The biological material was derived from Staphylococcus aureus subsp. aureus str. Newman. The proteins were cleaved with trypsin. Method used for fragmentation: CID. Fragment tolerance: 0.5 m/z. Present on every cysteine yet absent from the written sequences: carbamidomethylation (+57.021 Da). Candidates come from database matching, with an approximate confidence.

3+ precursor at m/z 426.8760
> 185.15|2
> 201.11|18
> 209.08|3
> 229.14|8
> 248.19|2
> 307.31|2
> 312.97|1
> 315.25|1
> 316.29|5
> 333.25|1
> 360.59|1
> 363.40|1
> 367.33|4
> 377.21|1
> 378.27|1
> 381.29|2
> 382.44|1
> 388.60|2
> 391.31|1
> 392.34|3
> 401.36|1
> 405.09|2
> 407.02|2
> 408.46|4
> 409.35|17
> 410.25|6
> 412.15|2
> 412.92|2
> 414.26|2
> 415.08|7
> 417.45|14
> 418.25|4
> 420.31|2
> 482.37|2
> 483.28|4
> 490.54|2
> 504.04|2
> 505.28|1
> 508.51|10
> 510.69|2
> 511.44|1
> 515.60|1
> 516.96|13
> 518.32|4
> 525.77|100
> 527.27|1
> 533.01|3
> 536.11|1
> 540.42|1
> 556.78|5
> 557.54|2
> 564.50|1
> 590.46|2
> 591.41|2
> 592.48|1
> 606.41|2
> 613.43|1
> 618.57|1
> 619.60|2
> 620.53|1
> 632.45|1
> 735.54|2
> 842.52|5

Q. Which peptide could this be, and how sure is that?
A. DIAHPINSDMR(+10.01) - very strong, 99%

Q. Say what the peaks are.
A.
m/z 185.15: y1
m/z 201.11: a2
m/z 229.14: b2
m/z 316.29: y2
m/z 409.35: a4
m/z 516.96: y9-H2O^2
m/z 518.32: y4
m/z 525.77: y9^2
m/z 842.52: y7